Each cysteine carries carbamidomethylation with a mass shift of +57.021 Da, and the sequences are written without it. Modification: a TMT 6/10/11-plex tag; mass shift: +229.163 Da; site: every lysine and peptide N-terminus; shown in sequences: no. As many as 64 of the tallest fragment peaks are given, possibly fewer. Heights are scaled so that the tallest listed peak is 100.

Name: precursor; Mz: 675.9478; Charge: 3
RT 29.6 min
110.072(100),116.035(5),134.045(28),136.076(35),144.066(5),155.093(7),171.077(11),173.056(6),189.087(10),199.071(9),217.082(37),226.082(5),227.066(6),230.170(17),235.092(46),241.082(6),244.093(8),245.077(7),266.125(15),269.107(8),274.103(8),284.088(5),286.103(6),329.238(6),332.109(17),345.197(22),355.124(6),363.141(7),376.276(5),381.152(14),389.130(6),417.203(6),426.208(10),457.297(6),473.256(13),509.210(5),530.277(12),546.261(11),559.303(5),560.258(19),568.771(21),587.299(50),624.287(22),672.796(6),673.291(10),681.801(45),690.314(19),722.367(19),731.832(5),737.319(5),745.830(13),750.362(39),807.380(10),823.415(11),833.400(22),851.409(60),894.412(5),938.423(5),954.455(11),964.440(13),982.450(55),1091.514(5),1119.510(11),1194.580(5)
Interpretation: DQGGYTMHQDQEGDTD, confident
Modified residues: only the fixed ones | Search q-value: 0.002 | From protein: Microtubule-associated protein tau (MAPT, P10636) | Protein positions: 25-40 | Measured neutral mass: 2024.822 Da | Residues whose order the peaks leave open: E12-D14
Assigned peaks: 110.072 (H immonium); 116.035 (y1-H2O); 134.045 (y1); 136.076 (Y immonium); 173.056 (GD internal); 217.082 (y2-H2O); 230.170 (tag ion); 235.092 (y2); 244.093 (QD internal); 266.125 (HQ internal); 269.107 (MH internal); 274.103 (GDT internal); 332.109 (y3-H2O); 345.197 (b1); 381.152 (HQD internal); 389.130 (y4-H2O); 473.256 (b2); 509.210 (HQDQ internal); 530.277 (b3); 559.303 (a4); 560.258 (b8++); 587.299 (b4); 624.287 (b9++); 672.796 (b10-H2O++); 673.291 (b10-NH3++); 681.801 (b10++); 722.367 (a5); 737.319 (b11-NH3++); 745.830 (b11++); 750.362 (b5); 823.415 (a6); 833.400 (b6-H2O); 851.409 (b6); 954.455 (a7); 964.440 (b7-H2O); 982.450 (b7); 1091.514 (a8); 1119.510 (b8)

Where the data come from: The sample under study is from Homo sapiens. Experimental condition: treatment: in vitro phosphorylation by ZAP70. The sample was digested using trypsin.